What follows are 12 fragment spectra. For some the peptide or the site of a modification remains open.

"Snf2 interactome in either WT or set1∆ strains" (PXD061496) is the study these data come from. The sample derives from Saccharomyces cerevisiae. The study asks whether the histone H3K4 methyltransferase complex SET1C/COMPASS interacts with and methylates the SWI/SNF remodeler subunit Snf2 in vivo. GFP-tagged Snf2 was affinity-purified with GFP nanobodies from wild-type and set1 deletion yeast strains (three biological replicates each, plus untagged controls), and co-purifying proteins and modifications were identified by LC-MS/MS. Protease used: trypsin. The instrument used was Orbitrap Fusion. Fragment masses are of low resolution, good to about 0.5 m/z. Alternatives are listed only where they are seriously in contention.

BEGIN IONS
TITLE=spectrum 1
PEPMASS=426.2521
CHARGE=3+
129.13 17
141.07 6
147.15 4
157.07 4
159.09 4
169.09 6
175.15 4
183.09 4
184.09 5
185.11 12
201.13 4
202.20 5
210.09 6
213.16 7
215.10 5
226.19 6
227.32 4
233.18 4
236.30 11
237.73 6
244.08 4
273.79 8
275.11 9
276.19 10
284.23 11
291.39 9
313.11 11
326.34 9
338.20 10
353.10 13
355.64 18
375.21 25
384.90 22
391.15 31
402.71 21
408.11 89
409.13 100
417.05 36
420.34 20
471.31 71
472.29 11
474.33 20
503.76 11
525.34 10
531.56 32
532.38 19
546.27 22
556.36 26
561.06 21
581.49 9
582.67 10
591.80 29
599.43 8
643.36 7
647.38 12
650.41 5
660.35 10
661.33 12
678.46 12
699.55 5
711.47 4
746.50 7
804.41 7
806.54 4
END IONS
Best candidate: [+27.9949]-KNFLFKPLNK
Confidence: tentative
Competing matches: K[+27.9949]NFLFKPLNK, tentative
Positional isomers that this scan does not fully resolve.
Fragment annotation (first sequence):
a1 or y1-H2O: 129.13
y1: 147.15
b1: 157.07
y4²⁺: 236.30
precursor-H2O³⁺: 420.34
y4: 471.31
y4 M+1: 472.29
y8²⁺: 503.76
b4: 531.56
y9²⁺: 561.06
y5: 599.43
b5: 678.46
y6: 746.50
b6: 806.54

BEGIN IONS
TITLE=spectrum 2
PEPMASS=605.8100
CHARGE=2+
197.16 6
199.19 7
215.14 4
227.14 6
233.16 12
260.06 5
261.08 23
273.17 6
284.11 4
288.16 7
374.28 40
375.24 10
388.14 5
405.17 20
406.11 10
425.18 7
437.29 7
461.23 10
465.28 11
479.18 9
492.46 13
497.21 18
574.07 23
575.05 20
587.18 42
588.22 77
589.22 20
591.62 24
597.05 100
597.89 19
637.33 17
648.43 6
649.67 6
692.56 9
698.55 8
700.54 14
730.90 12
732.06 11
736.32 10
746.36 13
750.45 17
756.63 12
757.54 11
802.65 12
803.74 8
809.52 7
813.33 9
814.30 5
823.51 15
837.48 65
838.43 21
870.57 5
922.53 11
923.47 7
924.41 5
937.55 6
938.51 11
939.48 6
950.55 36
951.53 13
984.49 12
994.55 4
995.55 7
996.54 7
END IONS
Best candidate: M[+15.9949]LLSLS[+27.9949]EFAR
Confidence: doubtful
Fragment annotation:
a2: 233.16
b2: 261.08
b3: 374.28
b4: 461.23
precursor-H2O²⁺: 597.05
y5: 637.33
y6: 750.45
y7: 837.48
y7 M+1: 838.43
a8: 937.55
y8: 950.55
y8 M+1: 951.53

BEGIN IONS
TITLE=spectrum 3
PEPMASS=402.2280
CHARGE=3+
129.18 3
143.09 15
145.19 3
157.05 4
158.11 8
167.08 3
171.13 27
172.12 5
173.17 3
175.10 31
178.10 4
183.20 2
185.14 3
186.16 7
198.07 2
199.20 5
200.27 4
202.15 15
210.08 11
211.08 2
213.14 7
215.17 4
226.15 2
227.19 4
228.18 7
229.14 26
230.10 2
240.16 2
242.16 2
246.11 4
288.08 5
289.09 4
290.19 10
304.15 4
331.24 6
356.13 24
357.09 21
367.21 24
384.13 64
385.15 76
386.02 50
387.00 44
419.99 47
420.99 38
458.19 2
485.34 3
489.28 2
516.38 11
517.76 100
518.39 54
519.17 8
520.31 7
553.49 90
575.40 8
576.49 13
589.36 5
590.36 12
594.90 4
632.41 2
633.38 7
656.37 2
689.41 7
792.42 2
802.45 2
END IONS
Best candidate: VAGKFE[+57.0215]LLDR
Confidence: leaning
Competing matches: VAGK[+57.0215]FELLDR, doubtful
Positional isomers that this scan does not fully resolve.
Fragment annotation (first sequence):
a2: 143.09
y1-NH3: 158.11
b2: 171.13
y1: 175.10
y3²⁺: 202.15
b3-H2O: 210.08
b3: 228.18
y2: 290.19
b4: 356.13
b5-H2O: 485.34
y7²⁺: 489.28
y4: 516.38
y8²⁺: 517.76
y9²⁺: 553.49
b6: 689.41
b7: 802.45

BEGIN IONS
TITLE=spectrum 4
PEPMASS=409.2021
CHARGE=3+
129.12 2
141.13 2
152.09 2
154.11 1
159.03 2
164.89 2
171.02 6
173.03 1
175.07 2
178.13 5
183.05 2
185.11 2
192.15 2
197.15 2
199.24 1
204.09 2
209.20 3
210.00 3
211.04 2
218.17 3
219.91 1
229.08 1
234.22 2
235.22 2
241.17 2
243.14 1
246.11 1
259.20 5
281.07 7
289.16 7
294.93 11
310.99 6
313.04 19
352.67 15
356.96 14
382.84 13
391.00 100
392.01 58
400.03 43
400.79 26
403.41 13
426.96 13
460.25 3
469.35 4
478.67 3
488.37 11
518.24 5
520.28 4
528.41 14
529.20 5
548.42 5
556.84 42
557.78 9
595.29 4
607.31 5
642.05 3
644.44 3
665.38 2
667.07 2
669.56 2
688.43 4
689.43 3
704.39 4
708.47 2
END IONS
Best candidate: LGVHED[+57.0215]TQNR
Confidence: tentative
Competing matches: LGVHE[+57.0215]DTQNR, doubtful; LGVH[+57.0215]EDTQNR, doubtful
Positional isomers that this scan does not fully resolve.
Fragment annotation (first sequence):
b2: 171.02
y1: 175.07
y2: 289.16
y8³⁺: 352.67
precursor-H2O³⁺: 403.41
b8²⁺: 469.35
y7²⁺: 478.67
y8²⁺: 528.41
y9²⁺: 556.84

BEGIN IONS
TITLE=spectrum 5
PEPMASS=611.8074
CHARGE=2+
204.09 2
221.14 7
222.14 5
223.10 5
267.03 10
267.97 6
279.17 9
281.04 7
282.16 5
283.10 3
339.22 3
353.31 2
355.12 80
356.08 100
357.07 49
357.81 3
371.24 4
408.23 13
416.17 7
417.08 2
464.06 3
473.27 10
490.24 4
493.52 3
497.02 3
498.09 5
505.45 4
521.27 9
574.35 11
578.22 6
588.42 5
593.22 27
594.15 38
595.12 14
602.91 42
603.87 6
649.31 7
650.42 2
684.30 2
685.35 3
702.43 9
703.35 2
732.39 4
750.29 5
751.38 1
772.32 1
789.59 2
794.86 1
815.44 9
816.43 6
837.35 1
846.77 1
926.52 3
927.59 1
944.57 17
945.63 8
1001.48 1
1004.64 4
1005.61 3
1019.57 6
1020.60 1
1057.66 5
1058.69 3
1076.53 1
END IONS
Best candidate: [+27.9949]-HIELQTGPDGK
Confidence: fairly confident
Fragment annotation:
b2: 279.17
b3: 408.23
y4: 416.17
y4 M+1: 417.08
y5: 473.27
b4: 521.27
y6: 574.35
precursor-H2O²⁺: 602.91
b5: 649.31
b5 M+1: 650.42
y7-H2O: 684.30
y7-NH3: 685.35
y7: 702.43
y7 M+1: 703.35
b6-H2O: 732.39
b6: 750.29
b6 M+1: 751.38
y8: 815.44
y9-H2O: 926.52
y9-H2O M+1: 927.59
y9: 944.57
y9 M+1: 945.63
b9-H2O: 1001.48
b9: 1019.57
b9 M+1: 1020.60
y10: 1057.66
y10 M+1: 1058.69
b10: 1076.53

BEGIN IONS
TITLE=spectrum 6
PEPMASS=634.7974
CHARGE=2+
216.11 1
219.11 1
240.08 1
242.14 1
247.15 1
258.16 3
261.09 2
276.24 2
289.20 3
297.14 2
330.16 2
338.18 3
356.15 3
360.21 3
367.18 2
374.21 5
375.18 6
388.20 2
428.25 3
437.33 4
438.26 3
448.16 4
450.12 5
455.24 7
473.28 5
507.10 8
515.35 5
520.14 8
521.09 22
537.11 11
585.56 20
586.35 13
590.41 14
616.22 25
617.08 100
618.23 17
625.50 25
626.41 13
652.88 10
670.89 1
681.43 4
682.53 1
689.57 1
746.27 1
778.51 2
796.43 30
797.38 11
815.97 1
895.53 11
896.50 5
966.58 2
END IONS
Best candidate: ASSGAVN[+0.9840]GTSFNR
Confidence: fairly confident
Competing matches: ASSGAVNGTSFN[+0.9840]R, doubtful
Positional isomers that this scan does not fully resolve.
Fragment annotation (first sequence):
y2: 289.20
b5-H2O: 356.15
b5: 374.21
b6-H2O: 455.24
b6: 473.28
y12-H2O²⁺: 590.41
y6: 681.43
y6 M+1: 682.53
y7-H2O: 778.51
y7: 796.43
y7 M+1: 797.38
y8: 895.53
y8 M+1: 896.50

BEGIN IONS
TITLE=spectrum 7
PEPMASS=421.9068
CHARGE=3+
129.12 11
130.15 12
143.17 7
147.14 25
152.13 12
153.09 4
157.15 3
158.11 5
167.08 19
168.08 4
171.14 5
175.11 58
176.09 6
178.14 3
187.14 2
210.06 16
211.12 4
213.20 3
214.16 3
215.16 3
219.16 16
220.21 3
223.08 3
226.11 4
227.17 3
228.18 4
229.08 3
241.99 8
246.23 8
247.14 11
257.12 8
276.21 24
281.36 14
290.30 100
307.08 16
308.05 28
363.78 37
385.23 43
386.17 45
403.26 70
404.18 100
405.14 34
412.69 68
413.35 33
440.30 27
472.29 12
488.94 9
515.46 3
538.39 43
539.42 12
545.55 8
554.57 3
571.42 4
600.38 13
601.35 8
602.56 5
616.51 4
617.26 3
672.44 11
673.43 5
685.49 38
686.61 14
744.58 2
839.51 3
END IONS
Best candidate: RLDH[+57.0215]FIHLR
Confidence: leaning
Fragment annotation:
a1: 129.12
y1-H2O: 157.15
y1-NH3: 158.11
y1: 175.11
y3²⁺: 213.20
b4-H2O²⁺: 281.36
b4²⁺: 290.30
b5²⁺: 363.78
b3: 385.23
y6²⁺: 440.30
b7²⁺ or y7-H2O²⁺: 488.94
y4: 538.39
y4 M+1: 539.42
y8²⁺: 554.57
y5: 685.49
y5 M+1: 686.61
b6: 839.51

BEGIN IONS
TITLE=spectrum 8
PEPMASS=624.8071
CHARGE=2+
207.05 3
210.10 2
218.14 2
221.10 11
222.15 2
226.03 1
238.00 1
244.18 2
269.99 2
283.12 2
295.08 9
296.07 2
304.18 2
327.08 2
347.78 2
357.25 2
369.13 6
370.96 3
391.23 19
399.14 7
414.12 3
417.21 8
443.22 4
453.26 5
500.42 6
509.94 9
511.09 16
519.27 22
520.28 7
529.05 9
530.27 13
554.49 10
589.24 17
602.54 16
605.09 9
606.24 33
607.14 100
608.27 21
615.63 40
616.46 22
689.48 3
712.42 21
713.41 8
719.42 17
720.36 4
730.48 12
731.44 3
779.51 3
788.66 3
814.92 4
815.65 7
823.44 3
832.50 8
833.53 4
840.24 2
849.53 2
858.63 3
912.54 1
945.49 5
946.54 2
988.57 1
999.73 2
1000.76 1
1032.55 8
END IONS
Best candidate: ES[+27.9949]RKISEDEK
Confidence: tentative
Competing matches: [+27.9949]-ESRKISEDEK, doubtful; ESRK[+27.9949]ISEDEK, doubtful
Positional isomers that this scan does not fully resolve.
Fragment annotation (first sequence):
y5-H2O²⁺: 295.08
y5²⁺: 304.18
y3: 391.23
b4-H2O: 511.09
b4: 529.05
y5-H2O: 589.24
y5: 607.14
y5 M+1: 608.27
precursor-H2O²⁺: 615.63
b6-NH3: 712.42
b6-NH3 M+1: 713.41
a8: 945.49

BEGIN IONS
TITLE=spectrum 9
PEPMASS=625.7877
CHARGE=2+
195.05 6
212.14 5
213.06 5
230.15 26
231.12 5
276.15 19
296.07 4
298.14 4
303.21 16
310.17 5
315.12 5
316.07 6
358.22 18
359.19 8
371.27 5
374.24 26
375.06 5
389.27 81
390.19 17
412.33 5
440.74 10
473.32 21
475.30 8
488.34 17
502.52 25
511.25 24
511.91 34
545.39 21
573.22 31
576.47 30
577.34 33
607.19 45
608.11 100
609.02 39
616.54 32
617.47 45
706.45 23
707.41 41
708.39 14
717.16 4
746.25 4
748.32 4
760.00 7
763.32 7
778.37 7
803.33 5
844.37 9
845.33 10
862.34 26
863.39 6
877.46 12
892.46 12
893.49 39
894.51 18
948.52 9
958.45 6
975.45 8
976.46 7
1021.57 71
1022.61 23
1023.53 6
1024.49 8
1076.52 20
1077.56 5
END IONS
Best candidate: NDEE[+57.0215]M[+15.9949]AVLTR
Confidence: leaning
Fragment annotation:
b2-H2O: 212.14
b2: 230.15
y2: 276.15
b3: 359.19
y3-H2O: 371.27
y3: 389.27
y3 M+1: 390.19
y4: 488.34
y8-H2O²⁺: 502.52
y8²⁺: 511.25
b4: 545.39
precursor-H2O²⁺: 616.54
y6: 706.45
b6-NH3: 746.25
b6: 763.32
b7-H2O: 844.37
b7-NH3: 845.33
b7: 862.34
b7 M+1: 863.39
y7: 892.46
b8-NH3: 958.45
b8: 975.45
y8: 1021.57
y8 M+1: 1022.61
b9: 1076.52
b9 M+1: 1077.56

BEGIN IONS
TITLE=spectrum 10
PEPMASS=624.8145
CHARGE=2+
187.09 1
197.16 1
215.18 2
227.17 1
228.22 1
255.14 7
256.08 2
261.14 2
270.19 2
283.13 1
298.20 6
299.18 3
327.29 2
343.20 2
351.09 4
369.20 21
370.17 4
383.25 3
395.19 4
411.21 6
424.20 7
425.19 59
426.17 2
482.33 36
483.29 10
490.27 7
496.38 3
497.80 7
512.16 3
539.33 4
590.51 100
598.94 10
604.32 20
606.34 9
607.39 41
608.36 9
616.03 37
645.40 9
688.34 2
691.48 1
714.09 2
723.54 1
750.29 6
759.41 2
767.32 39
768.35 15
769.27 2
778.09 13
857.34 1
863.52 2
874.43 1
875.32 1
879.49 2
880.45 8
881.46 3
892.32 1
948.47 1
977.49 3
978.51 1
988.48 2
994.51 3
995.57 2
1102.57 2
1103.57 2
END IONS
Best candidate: [+27.9949]-LLNLYNDNNK
Confidence: fairly confident
Fragment annotation:
b2: 255.14
y2: 261.14
b3-H2O: 351.09
b3: 369.20
b3 M+1: 370.17
b4: 482.33
b4 M+1: 483.29
y4: 490.27
y8²⁺: 497.80
y5: 604.32
precursor-H2O²⁺: 616.03
b5: 645.40
y6-NH3: 750.29
b6: 759.41
y6: 767.32
y6 M+1: 768.35
b7: 874.43
y7: 880.45
y7 M+1: 881.46
y8-NH3: 977.49
y8-NH3 M+1: 978.51
b8: 988.48
y8: 994.51
y8 M+1: 995.57
b9: 1102.57
b9 M+1: 1103.57

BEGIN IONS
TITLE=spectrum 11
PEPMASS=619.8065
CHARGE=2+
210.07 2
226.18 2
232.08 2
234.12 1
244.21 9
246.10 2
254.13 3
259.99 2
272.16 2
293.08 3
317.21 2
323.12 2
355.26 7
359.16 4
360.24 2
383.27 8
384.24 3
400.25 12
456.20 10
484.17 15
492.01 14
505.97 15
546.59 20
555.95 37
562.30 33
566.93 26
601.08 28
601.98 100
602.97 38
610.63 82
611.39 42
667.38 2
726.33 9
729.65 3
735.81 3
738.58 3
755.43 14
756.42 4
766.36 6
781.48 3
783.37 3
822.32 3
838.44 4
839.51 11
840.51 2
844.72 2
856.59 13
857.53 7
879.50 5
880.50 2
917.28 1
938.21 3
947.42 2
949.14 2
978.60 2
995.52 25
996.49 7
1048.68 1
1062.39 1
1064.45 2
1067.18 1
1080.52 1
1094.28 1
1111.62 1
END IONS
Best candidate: [+27.9949]-C[+57.0215]GHTNQLRPK
Confidence: fairly confident
Fragment annotation:
y2-H2O: 226.18
y2: 244.21
b2: 246.10
a3: 355.26
y3: 400.25
a4: 456.20
b4: 484.17
precursor-H2O²⁺: 610.63
b6: 726.33
y6-NH3: 738.58
y6: 755.43
y6 M+1: 756.42
b7-NH3: 822.32
y7-H2O: 838.44
b7: 839.51
b7 M+1: 840.51
y7: 856.59
y7 M+1: 857.53
b8-NH3: 978.60
b8: 995.52
b8 M+1: 996.49

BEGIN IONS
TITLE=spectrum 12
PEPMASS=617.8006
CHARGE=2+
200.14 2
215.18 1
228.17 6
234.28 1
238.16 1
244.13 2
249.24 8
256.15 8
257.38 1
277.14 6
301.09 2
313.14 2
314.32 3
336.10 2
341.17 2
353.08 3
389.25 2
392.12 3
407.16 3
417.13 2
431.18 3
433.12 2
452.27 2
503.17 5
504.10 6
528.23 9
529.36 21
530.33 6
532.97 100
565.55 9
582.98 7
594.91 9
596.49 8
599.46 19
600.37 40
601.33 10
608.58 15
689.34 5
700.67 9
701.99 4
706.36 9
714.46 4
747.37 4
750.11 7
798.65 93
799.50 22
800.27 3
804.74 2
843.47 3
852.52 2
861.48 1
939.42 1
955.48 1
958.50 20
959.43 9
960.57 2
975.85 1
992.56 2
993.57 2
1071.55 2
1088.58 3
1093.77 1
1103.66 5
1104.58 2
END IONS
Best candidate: YIDENAPD[+57.0215]LK
Confidence: leaning
Fragment annotation:
a2: 249.24
b2: 277.14
b3: 392.12
b4-H2O: 503.17
y4: 529.36
y4 M+1: 530.33
y5: 600.37
y5 M+1: 601.33
b6-NH3: 689.34
b6: 706.36
y6: 714.46
y7: 843.47
y8: 958.50
y8 M+1: 959.43
b9: 1088.58